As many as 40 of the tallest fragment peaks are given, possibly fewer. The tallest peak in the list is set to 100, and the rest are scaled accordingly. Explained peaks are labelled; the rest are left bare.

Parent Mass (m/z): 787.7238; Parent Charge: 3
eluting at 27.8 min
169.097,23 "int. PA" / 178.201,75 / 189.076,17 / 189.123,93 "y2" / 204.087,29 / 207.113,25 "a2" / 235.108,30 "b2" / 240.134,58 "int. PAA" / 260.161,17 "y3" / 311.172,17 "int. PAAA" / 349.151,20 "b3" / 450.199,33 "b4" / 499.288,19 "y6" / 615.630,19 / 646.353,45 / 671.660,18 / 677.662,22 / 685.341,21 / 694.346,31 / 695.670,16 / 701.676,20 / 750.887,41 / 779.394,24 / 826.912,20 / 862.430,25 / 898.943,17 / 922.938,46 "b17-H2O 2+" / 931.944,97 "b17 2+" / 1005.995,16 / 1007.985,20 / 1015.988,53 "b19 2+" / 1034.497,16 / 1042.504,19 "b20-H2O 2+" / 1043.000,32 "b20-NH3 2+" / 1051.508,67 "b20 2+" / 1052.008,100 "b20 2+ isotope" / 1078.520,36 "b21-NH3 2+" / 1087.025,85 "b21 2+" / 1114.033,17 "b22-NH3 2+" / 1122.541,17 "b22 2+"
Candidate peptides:
  YANTPGDRNVKNPNYGTPAAAAV [0.90]
Monoisotopic mass: 2360.1509 Da; Source protein: Uncharacterized protein (LOC112279800, A0A2K1L873); Taxon: Physcomitrium patens

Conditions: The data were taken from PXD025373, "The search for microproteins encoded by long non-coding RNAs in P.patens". The sample is from Physcomitrium patens. Conditions of this sample: material: gametophore; extract: endogenous peptides. Digestion: none; peptides measured without protease treatment. These are HCD spectra acquired on Q Exactive HF.